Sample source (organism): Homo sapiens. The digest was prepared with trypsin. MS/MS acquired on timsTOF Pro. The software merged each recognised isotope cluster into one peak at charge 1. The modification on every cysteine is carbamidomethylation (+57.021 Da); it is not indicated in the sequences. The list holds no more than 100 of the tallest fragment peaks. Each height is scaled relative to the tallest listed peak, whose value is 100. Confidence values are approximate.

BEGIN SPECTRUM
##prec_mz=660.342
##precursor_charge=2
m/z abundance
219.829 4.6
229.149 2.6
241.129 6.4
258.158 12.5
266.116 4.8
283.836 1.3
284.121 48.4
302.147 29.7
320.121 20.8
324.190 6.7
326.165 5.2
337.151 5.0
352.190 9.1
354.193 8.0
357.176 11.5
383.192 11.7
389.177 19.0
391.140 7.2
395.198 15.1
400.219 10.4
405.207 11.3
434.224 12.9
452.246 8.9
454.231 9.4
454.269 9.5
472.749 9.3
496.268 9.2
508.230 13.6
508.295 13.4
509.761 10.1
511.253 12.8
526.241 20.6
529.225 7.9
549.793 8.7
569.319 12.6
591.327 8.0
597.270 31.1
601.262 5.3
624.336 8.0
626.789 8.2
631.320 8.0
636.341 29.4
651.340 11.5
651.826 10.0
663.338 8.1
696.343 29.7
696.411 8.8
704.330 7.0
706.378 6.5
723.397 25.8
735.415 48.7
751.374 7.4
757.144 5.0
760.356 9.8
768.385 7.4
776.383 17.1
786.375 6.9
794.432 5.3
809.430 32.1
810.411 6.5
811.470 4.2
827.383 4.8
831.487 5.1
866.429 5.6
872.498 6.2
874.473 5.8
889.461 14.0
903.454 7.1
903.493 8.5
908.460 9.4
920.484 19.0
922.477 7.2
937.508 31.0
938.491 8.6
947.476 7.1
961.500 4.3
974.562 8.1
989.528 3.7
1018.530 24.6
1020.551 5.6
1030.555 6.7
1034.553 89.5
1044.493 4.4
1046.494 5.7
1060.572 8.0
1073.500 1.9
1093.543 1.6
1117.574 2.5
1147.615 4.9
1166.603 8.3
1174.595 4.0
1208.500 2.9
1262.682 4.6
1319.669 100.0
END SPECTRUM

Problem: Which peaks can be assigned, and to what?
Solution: 1319.67 -> parent, 284.12 -> b3, 809.43 -> y7, 597.27 -> y5, 696.34 -> y6, 302.15 -> y2, 723.40 -> b7, 1018.53 -> b10, 526.24 -> y4, 389.18 -> y3, 508.23 -> y4-18, 511.25 -> b5, 383.19 -> b4, 357.18 -> internal EVQ, 651.34 -> parent-18(2+), 509.76 -> b10(2+), 651.83 -> parent-17(2+), 549.79 -> b11-17(2+), 624.34 -> b6, 706.38 -> b7-17, 794.43 -> b8, 266.12 -> b3-18

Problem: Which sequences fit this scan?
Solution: {"GPEVQLVAHSPW": "high, 99%"}

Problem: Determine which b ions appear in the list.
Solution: b3, b4, b5, b6, b7, b8 and b10.

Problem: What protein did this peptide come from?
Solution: Complement C4-A (C4A, P0C0L4), residues 105 to 116; it is shared, with other genes numbering 1.